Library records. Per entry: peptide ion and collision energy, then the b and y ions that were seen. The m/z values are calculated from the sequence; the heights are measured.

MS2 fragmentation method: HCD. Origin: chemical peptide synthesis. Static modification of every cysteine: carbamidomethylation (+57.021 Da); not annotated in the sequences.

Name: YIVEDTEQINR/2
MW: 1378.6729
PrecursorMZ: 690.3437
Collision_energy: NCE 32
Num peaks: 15
175.119 5 y1
277.155 49 b2
289.162 7 y2
376.223 6 b3
402.246 5 y3
505.266 1 b4
530.305 11 y4
552.270 1 y9(2+)
659.347 8 y5
721.340 1 b6
760.395 26 y6
875.422 40 y7
1004.464 62 y8
1103.533 100 y9
1216.617 5 y10

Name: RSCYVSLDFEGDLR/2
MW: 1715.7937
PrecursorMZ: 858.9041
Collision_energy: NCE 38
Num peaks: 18
175.119 68 y1
288.203 100 y2
404.171 2 b3
460.251 4 y4
567.234 2 b4
666.303 5 b5
736.362 16 y6
753.335 4 b6
851.389 9 y7
866.419 3 b7
981.446 28 b8
1051.505 6 y9
1150.574 2 y10
1257.557 6 b10
1313.637 3 y11
1429.605 18 b12
1542.689 2 b13
1560.700 4 y13

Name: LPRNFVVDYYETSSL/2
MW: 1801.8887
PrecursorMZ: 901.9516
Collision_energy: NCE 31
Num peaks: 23
132.102 14 y1
219.134 60 y2
306.166 17 y3
367.245 5 b3
407.214 12 y4
413.750 2 b7(2+)
471.264 26 b8(2+)
481.288 5 b4
536.256 6 y5
552.795 21 b9(2+)
628.357 9 b5
634.327 11 b10(2+)
698.848 16 b11(2+)
699.320 13 y6
727.425 39 b6
749.372 7 b12(2+)
826.493 55 b7
941.520 100 b8
1104.584 66 b9
1267.647 35 b10
1396.690 41 b11
1497.737 10 b12
1584.769 4 b13

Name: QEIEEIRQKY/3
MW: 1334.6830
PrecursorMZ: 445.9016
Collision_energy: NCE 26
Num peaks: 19
182.081 14 y1
258.108 5 b2
297.672 2 y4(2+)
310.176 2 y2
354.214 31 y5(2+)
371.193 1 b3
418.735 33 y6(2+)
438.235 1 y3
483.256 100 y7(2+)
500.235 1 b4
513.764 3 b8(2+)
539.798 75 y8(2+)
577.812 19 b9(2+)
594.336 4 y4
604.320 10 y9(2+)
629.278 1 b5
707.420 3 y5
836.462 6 y6
965.505 3 y7

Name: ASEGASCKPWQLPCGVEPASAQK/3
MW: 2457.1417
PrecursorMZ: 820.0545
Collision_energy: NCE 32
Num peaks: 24
147.113 9 y1
159.076 12 b2
275.171 10 y2
345.140 8 b4
346.208 6 y3
416.178 7 b5
433.241 15 y4
503.210 4 b6
504.278 4 y5
523.750 7 y10(2+)
572.277 66 y11(2+)
601.330 91 y6
628.819 5 y12(2+)
730.373 26 y7
829.441 8 y8
886.463 39 y9
1021.993 5 y18(2+)
1046.494 22 y10
1074.467 10 b10
1143.546 100 y11
1202.526 11 b11
1256.630 10 y12
1315.610 11 b12
1667.821 5 y15

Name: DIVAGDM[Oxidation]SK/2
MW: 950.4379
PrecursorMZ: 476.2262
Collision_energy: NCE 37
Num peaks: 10
147.113 10 y1
229.118 100 b2
234.145 27 y2
312.637 1 y6(2+)
328.187 13 b3
381.180 27 y3
496.207 7 y4
553.229 55 y5
624.266 75 y6
723.334 39 y7

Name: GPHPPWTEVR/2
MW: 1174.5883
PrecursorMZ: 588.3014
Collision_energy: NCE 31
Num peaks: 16
155.081 3 b2
175.119 4 y1
274.187 12 y2
292.140 39 b3
389.193 2 b4
394.208 5 y6(2+)
403.230 1 y3
442.735 42 y7(2+)
504.278 1 y4
511.264 18 y8(2+)
690.357 3 y5
787.410 21 y6
884.462 100 y7
902.416 4 b8
1001.484 1 b9
1021.521 7 y8

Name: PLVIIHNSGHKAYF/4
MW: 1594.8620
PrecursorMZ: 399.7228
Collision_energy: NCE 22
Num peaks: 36
166.086 92 y1
211.144 32 b2
310.213 24 b3
329.150 10 y2
333.174 6 y5(2+)
337.223 15 b6(2+)
354.170 12 y9(3+)
356.870 10 b10(3+)
361.685 2 y6(2+)
391.865 7 y10(3+)
394.245 10 b7(2+)
399.568 29 b11(3+)
405.201 4 y7(2+)
423.247 27 b12(3+)
423.297 21 b4
429.560 14 y11(3+)
437.761 4 b8(2+)
462.222 23 y8(2+)
462.582 58 y12(3+)
466.272 4 b9(2+)
477.602 100 b13(3+)
500.277 28 y13(3+)
528.282 14 y4
530.752 50 y9(2+)
534.801 3 b10(2+)
536.381 7 b5
587.294 37 y10(2+)
598.849 6 b11(2+)
634.367 7 b12(2+)
643.836 59 y11(2+)
665.341 2 y5
693.370 14 y12(2+)
722.362 2 y6
809.394 2 y7
923.437 3 y8
1060.496 1 y9

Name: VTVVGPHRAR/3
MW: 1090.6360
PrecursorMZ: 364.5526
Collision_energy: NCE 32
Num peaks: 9
175.119 64 y1
201.123 52 b2
246.156 13 y2
318.688 9 y5(2+)
347.199 74 y6(2+)
396.733 98 y7(2+)
446.267 89 y8(2+)
496.791 100 y9(2+)
636.369 10 y5

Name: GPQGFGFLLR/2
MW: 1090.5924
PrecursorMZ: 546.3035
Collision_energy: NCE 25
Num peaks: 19
155.081 19 b2
175.119 8 y1
283.140 14 b3
288.203 7 y2
340.162 11 b4
376.726 1 y6(2+)
401.287 10 y3
469.266 6 y8(2+)
487.230 10 b5
517.793 25 y9(2+)
544.251 3 b6
548.355 8 y4
605.377 49 y5
691.320 2 b7
752.445 27 y6
804.404 2 b8
809.467 100 y7
917.488 2 b9
937.525 38 y8

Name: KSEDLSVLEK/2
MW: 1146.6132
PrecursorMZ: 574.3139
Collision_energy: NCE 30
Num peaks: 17
147.113 53 y1
216.134 12 b2
276.155 23 y2
345.177 8 b3
389.239 28 y3
460.204 14 b4
488.308 7 y4
573.288 9 b5
575.340 17 y5
660.320 9 b6
688.424 21 y6
759.388 28 b7
803.451 14 y7
872.472 21 b8
932.494 33 y8
1001.515 25 b9
1019.526 100 y9

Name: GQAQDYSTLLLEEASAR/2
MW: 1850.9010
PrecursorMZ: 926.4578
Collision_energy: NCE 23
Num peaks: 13
186.087 31 b2
257.124 26 b3
500.210 26 b5
533.268 29 y5
662.310 73 y6
775.394 73 y7
888.479 76 y8
1001.563 34 y9
1102.610 38 y10
1189.642 100 y11
1190.605 27 b11
1352.706 62 y12
1467.733 50 y13

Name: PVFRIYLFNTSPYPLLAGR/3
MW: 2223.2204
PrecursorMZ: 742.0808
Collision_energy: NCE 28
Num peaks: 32
175.119 4 y1
197.128 5 b2
232.140 1 y2
303.178 3 y3
313.703 13 y6(2+)
388.726 4 b6(2+)
395.235 3 y7(2+)
416.262 4 y4
443.761 17 y8(2+)
445.268 5 b7(2+)
487.277 5 y9(2+)
500.298 2 b4
518.803 5 b8(2+)
529.346 1 y5
575.824 15 b9(2+)
594.822 1 y11(2+)
613.382 2 b5
626.398 47 y6
669.864 2 b11(2+)
776.445 8 b6
789.462 9 y7
848.448 1 b14(2+)
886.515 100 y8
889.529 17 b7
973.547 17 y9
1014.557 3 y17(2+)
1036.598 17 b8
1074.594 7 y10
1150.641 8 b9
1188.637 3 y11
1251.688 3 b10
1338.720 12 b11